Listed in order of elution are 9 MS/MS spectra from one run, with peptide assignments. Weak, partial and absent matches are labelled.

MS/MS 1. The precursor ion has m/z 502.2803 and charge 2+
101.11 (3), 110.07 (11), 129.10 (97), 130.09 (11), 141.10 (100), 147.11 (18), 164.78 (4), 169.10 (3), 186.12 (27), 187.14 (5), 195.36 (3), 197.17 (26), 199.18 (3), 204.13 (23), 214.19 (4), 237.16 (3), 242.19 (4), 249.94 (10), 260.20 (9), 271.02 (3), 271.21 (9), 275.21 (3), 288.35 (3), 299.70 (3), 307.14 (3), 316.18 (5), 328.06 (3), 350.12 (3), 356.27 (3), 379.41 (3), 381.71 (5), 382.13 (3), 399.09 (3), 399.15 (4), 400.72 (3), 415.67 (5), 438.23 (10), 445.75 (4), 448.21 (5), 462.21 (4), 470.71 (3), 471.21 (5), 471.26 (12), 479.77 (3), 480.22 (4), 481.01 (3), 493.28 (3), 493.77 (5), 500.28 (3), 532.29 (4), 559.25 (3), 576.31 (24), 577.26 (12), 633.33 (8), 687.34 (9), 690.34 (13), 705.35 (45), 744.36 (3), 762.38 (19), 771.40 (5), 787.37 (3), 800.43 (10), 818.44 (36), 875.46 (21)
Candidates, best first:
* KIETRD[Carbamidomethyl]GK [40%]
* [Carbamidomethyl]-KIETRDGK [20%]
* KIE[Carbamidomethyl]TRDGK [5%]
* K[Carbamidomethyl]IETRDGK [5%]
Too few site-determining ions to place the modification firmly.
Neutral mass: 1002.546 Da
Fragment annotation under the best match: a1 = 101.11 | y1-H2O = 129.10 | y1-NH3 = 130.09 | y1 = 147.11 | y2-H2O = 186.12 | y2 = 204.13 | a2 = 214.19 | b2 = 242.19 | b6^2 = 400.72 | y7^2 = 438.23 | precursor-H2O^2 = 493.28 | precursor-NH3^2 = 493.77 | IETR internal = 500.28 | y4 = 532.29 | ETRD[Carbamidomethyl] internal = 559.25 | y5 = 633.33 | y6-H2O = 744.36 | y6 = 762.38 | b6 = 800.43 | y7 = 875.46

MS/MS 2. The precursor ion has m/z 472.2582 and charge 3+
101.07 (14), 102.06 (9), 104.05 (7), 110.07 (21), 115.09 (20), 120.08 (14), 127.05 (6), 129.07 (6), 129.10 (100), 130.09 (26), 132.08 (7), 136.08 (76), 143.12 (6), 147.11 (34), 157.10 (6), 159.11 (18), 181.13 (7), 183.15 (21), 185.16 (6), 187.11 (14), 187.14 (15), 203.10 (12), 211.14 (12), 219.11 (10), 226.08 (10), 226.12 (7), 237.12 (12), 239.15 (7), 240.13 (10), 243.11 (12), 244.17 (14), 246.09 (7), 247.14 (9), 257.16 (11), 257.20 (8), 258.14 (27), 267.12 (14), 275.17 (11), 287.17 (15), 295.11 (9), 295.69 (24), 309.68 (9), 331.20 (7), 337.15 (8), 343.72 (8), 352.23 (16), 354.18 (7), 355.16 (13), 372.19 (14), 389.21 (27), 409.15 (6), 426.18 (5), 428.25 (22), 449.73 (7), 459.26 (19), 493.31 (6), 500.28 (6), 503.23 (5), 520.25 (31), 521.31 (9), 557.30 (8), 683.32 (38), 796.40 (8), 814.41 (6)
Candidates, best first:
* KKTYPLYMNQK isolated at M+1 [99%]
Organism: Mus musculus; Neutral mass: 1413.753 Da (M+1 peak)
Fragment annotation: Imm-Q = 101.07 | Imm-M = 104.05 | b2^2 = 129.10 | y1-NH3 = 130.09 | Imm-Y = 136.08 | y1 = 147.11 | PL-CO internal = 183.15 | PL internal = 211.14 | NQ internal = 243.11 | MN internal = 246.09 | y2-H2O = 257.16 | b2 = 257.20 | y2-NH3 = 258.14 | YM-CO internal = 267.12 | y2 = 275.17 | YM internal = 295.11 | b5^2 = 309.68 | y3-NH3 = 372.19 | y3 = 389.21 | YMN internal = 409.15 | a4 = 493.31 | y4-NH3 = 503.23 | y4 = 520.25 | b4 = 521.31 | y5 = 683.32 | y6 = 796.40

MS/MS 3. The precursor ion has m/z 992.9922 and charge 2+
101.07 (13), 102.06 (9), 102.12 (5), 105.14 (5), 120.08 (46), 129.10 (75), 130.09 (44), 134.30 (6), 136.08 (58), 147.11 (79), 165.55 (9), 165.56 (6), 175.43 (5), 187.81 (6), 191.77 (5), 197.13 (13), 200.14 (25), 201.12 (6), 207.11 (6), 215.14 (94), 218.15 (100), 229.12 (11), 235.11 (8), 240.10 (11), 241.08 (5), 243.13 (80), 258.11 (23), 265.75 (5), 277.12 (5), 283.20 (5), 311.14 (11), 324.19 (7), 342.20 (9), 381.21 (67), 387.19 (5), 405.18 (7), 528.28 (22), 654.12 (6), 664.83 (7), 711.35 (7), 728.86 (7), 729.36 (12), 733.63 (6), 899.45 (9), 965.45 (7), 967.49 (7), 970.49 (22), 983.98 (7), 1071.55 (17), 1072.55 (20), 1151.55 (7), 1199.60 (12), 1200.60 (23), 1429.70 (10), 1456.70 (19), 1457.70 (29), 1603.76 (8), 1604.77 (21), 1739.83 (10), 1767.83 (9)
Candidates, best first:
* EIVESGRGAATQQEFYAK isolated at M+1 [98%]
Organism: Mus musculus; Neutral mass: 1983.970 Da (M+1 peak)
Fragment annotation: Imm-Q = 101.07 | a1 = 102.06 | Imm-F = 120.08 | y1-H2O = 129.10 | y1-NH3 = 130.09 | Imm-Y = 136.08 | y1 = 147.11 | y2-H2O = 200.14 | y2-NH3 = 201.12 | YA-CO internal = 207.11 | a2 = 215.14 | y2 = 218.15 | VE internal = 229.12 | YA internal = 235.11 | QE-H2O internal = 240.10 | b2 = 243.13 | QE internal = 258.11 | EF internal = 277.12 | FY internal = 311.14 | b3-H2O = 324.19 | b3 = 342.20 | y3 = 381.21 | QEF internal = 405.18 | y4 = 528.28 | b14^2 = 728.86 | b14^2 isotope = 729.36 | b10 = 970.49 | precursor-NH3^2 = 983.98 | b11 = 1071.55 | b11 isotope = 1072.55 | b12 = 1199.60 | b12 isotope = 1200.60 | b14 = 1456.70 | b14 isotope = 1457.70

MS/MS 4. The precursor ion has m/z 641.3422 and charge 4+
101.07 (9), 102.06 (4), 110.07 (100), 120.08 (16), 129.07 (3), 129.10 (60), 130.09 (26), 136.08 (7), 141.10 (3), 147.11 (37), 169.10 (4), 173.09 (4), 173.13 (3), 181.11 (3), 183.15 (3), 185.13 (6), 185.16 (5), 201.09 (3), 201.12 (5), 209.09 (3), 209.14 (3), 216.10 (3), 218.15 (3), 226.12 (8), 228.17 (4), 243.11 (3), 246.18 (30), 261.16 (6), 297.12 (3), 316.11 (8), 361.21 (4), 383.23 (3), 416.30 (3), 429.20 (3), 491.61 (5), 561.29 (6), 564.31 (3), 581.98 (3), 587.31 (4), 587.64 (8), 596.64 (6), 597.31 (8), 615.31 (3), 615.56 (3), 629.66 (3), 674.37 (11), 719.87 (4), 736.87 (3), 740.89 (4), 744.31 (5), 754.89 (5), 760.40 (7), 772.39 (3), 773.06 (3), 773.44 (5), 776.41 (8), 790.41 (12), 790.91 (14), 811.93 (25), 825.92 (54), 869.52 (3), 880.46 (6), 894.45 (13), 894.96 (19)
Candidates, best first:
* INNQLRRNEQNGAAAHVIAEDVK isolated at M+2 [90%]
Organism: Mus musculus; Neutral mass: 2561.340 Da (M+2 peak)
Fragment annotation: Imm-Q = 101.07 | Imm-E = 102.06 | Imm-H = 110.07 | GA internal = 129.07 | y1-H2O = 129.10 | y1-NH3 = 130.09 | y1 = 147.11 | AE-CO internal = 173.09 | y3^2 = 181.11 | IA internal = 185.13 | AE internal = 201.09 | y2-H2O = 228.17 | NQ internal = 243.11 | y2 = 246.18 | AED internal = 316.11 | y3 = 361.21 | IAED internal = 429.20 | y5 = 561.29 | b16^3 = 596.64 | b17^3 = 629.66 | y6 = 674.37 | b13^2 = 754.89 | b21^3 = 772.39 | y7 = 773.44 | b14^2 = 790.41 | b14^2 isotope = 790.91 | b15^2 = 825.92 | b16^2 = 894.45 | b16^2 isotope = 894.96

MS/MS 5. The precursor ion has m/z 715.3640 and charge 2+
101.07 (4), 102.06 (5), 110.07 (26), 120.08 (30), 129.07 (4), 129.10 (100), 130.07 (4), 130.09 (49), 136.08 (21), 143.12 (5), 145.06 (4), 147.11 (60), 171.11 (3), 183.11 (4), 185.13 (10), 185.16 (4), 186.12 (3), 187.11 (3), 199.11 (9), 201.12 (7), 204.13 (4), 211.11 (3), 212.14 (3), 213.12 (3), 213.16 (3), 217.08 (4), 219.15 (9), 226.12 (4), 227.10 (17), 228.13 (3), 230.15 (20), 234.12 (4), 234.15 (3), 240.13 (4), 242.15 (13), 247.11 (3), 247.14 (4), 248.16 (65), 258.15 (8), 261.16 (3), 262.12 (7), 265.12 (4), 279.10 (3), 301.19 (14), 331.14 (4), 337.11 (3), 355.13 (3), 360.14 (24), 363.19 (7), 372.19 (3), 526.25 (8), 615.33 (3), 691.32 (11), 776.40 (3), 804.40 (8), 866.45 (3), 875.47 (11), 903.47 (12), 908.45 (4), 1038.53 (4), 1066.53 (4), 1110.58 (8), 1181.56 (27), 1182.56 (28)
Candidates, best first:
* SGENFRLVYDTK isolated at M+1 [99%]
Organism: Mus musculus; Neutral mass: 1428.713 Da (M+1 peak)
Fragment annotation: Imm-E = 102.06 | Imm-F = 120.08 | y1-H2O = 129.10 | y1-NH3 = 130.09 | Imm-Y = 136.08 | b2 = 145.06 | y1 = 147.11 | LV-CO internal = 185.16 | LV internal = 213.16 | DT internal = 217.08 | y2-H2O = 230.15 | NF-CO internal = 234.12 | y2 = 248.16 | NF internal = 262.12 | YD internal = 279.10 | y3 = 363.19 | y4 = 526.25 | b6 = 691.32 | a7 = 776.40 | b7 = 804.40 | a8 = 875.47 | b8 = 903.47 | a9 = 1038.53 | b9 = 1066.53 | b10 = 1181.56 | b10 isotope = 1182.56

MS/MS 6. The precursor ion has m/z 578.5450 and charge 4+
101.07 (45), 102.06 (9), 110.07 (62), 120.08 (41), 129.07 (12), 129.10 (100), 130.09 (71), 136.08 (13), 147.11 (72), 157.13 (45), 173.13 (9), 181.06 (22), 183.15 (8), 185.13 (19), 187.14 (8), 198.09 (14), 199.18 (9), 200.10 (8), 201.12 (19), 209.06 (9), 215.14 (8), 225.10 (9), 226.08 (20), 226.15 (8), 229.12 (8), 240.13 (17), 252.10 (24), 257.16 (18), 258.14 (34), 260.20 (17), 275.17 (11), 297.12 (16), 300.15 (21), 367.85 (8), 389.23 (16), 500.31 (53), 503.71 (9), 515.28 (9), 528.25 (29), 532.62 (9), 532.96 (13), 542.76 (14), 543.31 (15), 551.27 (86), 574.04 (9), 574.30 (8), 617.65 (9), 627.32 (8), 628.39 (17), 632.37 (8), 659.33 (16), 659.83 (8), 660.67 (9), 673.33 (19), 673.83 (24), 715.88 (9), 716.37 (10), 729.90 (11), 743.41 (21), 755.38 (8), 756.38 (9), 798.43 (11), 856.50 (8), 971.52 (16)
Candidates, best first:
* QNAQC[Carbamidomethyl]LHGDIAQSQREITLK isolated at M+1 [55%]
Neutral mass: 2310.151 Da (M+1 peak)
Fragment annotation: a1 = 101.07 | Imm-E = 102.06 | Imm-H = 110.07 | y1-H2O = 129.10 | y1-NH3 = 130.09 | y1 = 147.11 | b2-H2O = 225.10 | b2-NH3 = 226.08 | y2 = 260.20 | b3-NH3 = 297.12 | DIA internal = 300.15 | b9-H2O^2 = 503.71 | y14^3 = 532.62 | y14^3 isotope = 532.96 | precursor-NH3^4 = 574.04 | precursor-NH3^4 isotope = 574.30 | y13^2 = 729.90 | y14^2 = 798.43

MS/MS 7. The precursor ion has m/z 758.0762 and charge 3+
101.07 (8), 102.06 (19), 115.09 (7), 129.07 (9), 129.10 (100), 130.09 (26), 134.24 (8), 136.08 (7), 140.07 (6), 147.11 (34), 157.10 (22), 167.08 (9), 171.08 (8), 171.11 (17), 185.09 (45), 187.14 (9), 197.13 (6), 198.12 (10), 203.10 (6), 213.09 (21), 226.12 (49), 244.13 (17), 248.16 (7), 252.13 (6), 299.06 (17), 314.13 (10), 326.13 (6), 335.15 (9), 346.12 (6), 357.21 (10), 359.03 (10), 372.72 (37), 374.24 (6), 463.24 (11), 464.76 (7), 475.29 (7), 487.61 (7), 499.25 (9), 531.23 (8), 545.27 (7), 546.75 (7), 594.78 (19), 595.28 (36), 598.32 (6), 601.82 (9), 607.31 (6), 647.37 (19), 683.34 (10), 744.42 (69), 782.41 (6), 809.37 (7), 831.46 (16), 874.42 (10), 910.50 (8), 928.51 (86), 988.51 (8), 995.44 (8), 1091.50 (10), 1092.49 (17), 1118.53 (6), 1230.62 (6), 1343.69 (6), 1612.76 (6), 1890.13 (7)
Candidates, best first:
* DKLGKETSEELLPSPTATQVK isolated at M+1 [99%]
Organism: Mus musculus; Neutral mass: 2271.207 Da (M+1 peak)
Fragment annotation: Imm-Q = 101.07 | Imm-E = 102.06 | y1-H2O = 129.10 | y1-NH3 = 130.09 | y1 = 147.11 | PS-CO internal = 157.10 | PS-H2O internal = 167.08 | LG internal = 171.11 | PS internal = 185.09 | b2-H2O = 226.12 | b2 = 244.13 | SEE internal = 346.12 | b3 = 357.21 | y7^2 = 372.72 | y3 = 374.24 | y9^2 = 464.76 | y4 = 475.29 | PTATQ internal = 499.25 | PTATQV internal = 598.32 | y6 = 647.37 | y7 = 744.42 | y8 = 831.46 | y9-H2O = 910.50 | y9 = 928.51 | b11 = 1230.62

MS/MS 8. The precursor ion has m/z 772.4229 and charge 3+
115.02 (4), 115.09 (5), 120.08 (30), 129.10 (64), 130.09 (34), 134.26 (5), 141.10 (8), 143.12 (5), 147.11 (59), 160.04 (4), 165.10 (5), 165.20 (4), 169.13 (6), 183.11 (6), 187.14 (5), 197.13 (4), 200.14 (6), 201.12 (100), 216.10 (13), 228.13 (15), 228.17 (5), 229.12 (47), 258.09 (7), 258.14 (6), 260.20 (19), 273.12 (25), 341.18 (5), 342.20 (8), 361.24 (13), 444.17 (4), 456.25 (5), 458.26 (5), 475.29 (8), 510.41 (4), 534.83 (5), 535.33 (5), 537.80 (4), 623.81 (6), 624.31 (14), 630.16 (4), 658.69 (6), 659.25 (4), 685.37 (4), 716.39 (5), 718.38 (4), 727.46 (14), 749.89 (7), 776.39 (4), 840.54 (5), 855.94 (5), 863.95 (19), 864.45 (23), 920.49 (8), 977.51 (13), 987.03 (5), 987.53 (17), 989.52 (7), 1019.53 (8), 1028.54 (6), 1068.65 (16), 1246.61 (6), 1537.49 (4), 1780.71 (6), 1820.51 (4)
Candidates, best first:
* DLLNLSRKKPC[Carbamidomethyl]GQSEINTLK isolated at M+1 [99%]
Organism: Mus musculus; Neutral mass: 2314.247 Da (M+1 peak)
Fragment annotation: y1-H2O = 129.10 | y1-NH3 = 130.09 | y1 = 147.11 | LN-CO internal = 200.14 | a2 = 201.12 | QS internal = 216.10 | LN internal = 228.13 | b2 = 229.12 | PC[Carbamidomethyl] internal = 258.09 | y2 = 260.20 | GQS internal = 273.12 | b3 = 342.20 | y3 = 361.24 | b4 = 456.25 | y4-NH3 = 458.26 | y4 = 475.29 | b9^2 = 534.83 | b9^2 isotope = 535.33 | y11^2 = 623.81 | y11^2 isotope = 624.31 | PC[Carbamidomethyl]GQSE internal = 659.25 | b15^2 = 863.95 | b15^2 isotope = 864.45 | b16^2 = 920.49 | b17^2 = 977.51 | y17^2 = 987.03 | y17^2 isotope = 987.53 | y9 = 989.52 | b18-NH3^2 = 1019.53 | b9 = 1068.65 | y11 = 1246.61

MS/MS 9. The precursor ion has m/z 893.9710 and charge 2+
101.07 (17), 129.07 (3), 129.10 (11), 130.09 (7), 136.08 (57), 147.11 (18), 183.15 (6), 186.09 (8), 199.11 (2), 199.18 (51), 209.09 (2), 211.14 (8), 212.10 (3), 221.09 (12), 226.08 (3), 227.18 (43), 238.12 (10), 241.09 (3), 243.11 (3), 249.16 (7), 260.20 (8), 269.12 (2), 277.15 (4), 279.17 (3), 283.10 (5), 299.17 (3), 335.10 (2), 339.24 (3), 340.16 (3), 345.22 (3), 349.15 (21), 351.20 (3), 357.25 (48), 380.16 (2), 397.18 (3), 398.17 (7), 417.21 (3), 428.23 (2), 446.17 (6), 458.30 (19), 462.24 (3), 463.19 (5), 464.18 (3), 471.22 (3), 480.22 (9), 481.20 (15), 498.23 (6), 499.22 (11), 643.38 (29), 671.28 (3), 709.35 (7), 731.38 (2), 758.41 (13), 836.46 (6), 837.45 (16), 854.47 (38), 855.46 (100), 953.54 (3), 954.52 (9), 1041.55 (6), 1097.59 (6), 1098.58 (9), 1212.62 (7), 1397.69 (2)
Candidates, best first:
* LLYGQNGSVPN[Deamidated]GQTPLK [98%]
Error: +0.7 ppm; Organism: Mus musculus; Neutral mass: 1785.927 Da
Fragment annotation: Imm-Q = 101.07 | y1-H2O = 129.10 | y1-NH3 = 130.09 | Imm-Y = 136.08 | y1 = 147.11 | PL-CO internal = 183.15 | GQ internal = 186.09 | TP internal = 199.11 | a2 = 199.18 | PL internal = 211.14 | YG internal = 221.09 | b2 = 227.18 | QN internal = 243.11 | LY-CO internal = 249.16 | y2 = 260.20 | LY internal = 277.15 | y3-H2O = 339.24 | YGQ internal = 349.15 | y3 = 357.25 | PN[Deamidated]GQ internal = 398.17 | y8^2 = 428.23 | y4 = 458.30 | LYGQ internal = 462.24 | YGQN internal = 463.19 | PN[Deamidated]GQT internal = 499.22 | y6 = 643.38 | y7 = 758.41 | y8-H2O = 837.45 | y8 = 855.46 | y9 = 954.52 | y10 = 1041.55 | y11 = 1098.58 | y12 = 1212.62 | y14 = 1397.69

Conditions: Species sampled: Mus musculus. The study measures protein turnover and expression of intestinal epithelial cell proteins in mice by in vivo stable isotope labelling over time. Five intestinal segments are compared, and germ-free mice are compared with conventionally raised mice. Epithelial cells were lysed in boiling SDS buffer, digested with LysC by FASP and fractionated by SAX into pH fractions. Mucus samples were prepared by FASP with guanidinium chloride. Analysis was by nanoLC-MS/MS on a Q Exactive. Sample conditions: fraction: SAX fraction pH 11. The fragments were produced by HCD.